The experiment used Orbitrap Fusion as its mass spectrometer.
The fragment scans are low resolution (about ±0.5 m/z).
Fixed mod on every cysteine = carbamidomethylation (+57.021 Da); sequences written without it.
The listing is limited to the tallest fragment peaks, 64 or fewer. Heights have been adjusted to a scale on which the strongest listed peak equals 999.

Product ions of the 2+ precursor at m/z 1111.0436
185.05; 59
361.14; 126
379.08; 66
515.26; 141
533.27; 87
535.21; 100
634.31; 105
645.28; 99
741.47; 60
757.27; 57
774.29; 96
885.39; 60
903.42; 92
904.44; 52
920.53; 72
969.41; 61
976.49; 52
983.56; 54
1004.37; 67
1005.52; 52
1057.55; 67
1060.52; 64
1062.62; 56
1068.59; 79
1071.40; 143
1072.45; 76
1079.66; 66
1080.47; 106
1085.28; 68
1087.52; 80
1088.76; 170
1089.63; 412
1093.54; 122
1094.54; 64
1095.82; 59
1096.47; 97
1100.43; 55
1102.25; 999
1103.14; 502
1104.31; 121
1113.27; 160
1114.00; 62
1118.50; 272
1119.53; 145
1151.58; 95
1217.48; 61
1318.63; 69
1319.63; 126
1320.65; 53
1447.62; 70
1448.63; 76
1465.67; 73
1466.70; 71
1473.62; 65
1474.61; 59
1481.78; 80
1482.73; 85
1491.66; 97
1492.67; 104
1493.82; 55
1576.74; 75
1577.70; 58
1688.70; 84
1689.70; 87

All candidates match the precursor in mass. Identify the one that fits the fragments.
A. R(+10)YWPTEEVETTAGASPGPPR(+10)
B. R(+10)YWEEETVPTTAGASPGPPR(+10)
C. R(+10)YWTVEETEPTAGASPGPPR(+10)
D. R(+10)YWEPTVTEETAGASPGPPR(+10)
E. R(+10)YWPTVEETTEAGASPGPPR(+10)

R(+10)YWEEETVPTTAGASPGPPR(+10), candidate B. Match counts for b and y ions: 7 for A, 16 for B, 6 for C, 8 for D and 6 for E.

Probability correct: 99%
Annotation:
- y(1), 185.05
- y(3), 379.08
- y(5), 533.27
- y(10), 920.53
- y(12), 1118.50
- y(13), 1217.48
- y(14), 1318.63
- y(15), 1447.62
- y(16), 1576.74
- b(4), 645.28
- b(5), 774.29
- b(7), 1004.37
- b(12), 1473.62
- b(15), 1688.70
- y(3)-H2O, 361.14
- y(5)-H2O, 515.26
- y(12)-H2O, 1100.43
- b(5)-NH3, 757.27
- b(6)-H2O, 885.39
- a(7), 976.49
- b(6) or y(10)-NH3, 903.42
- p-H2O++, 1102.25
- b(7) iso1, 1005.52
- y(12) iso1, 1119.53
- y(15) iso1, 1448.63
- b(12) iso1, 1474.61
- y(16) iso1, 1577.70
- b(15) iso1, 1689.70